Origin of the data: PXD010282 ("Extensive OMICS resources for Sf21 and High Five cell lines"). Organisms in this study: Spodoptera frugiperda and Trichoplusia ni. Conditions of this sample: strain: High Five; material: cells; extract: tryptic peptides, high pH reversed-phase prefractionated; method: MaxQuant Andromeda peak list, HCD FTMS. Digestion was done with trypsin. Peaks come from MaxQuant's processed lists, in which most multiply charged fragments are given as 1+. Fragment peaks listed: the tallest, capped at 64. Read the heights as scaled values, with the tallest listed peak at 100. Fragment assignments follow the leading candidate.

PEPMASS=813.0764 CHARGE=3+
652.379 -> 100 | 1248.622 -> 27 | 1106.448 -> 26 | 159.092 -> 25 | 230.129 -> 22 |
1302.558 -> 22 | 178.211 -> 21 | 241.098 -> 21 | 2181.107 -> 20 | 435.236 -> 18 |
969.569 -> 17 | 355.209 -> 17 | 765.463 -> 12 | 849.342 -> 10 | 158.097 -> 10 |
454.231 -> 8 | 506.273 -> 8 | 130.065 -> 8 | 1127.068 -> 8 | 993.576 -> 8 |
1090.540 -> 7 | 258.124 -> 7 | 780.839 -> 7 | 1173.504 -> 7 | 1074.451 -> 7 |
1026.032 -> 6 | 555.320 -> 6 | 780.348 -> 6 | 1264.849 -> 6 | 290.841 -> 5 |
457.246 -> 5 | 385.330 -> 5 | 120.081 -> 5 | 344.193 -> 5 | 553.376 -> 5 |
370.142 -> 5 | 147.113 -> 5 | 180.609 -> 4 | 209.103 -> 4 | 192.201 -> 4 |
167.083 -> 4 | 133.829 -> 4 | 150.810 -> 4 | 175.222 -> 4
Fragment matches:
147.113  y1
355.209  y3
555.320  y5
652.379  y6
765.463  y7
993.576  y9
1026.032  y18(2+)
258.124  b2
1106.448  b9
780.348  b13(2+)
230.129  a2
209.103  int HA
435.236  int PSLH
454.231  int DPQL
506.273  int PSLHA
120.081  Imm-F
159.092  Imm-W
Top candidate: WAEGEFRDDPQLDLIPSLHAK (prob. 99%)
PTMs: none | Elemental formula: C110H165N29O34 | Calculated monoisotopic mass: 2436.2074 Da | Precursor mass error: -0.0 ppm | Share of listed intensity explained: 53% | Cleavages seen: 10 of 20 | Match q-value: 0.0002 | Protein match: Signal transducing adapter molecule 1 (LOC113493098, A0A7E5VEJ8) | Measured neutral mass: 2436.207 Da | Residues the ladder does not order: W1-A2, G4-D9, P10-L12, S17-L18, H19-A20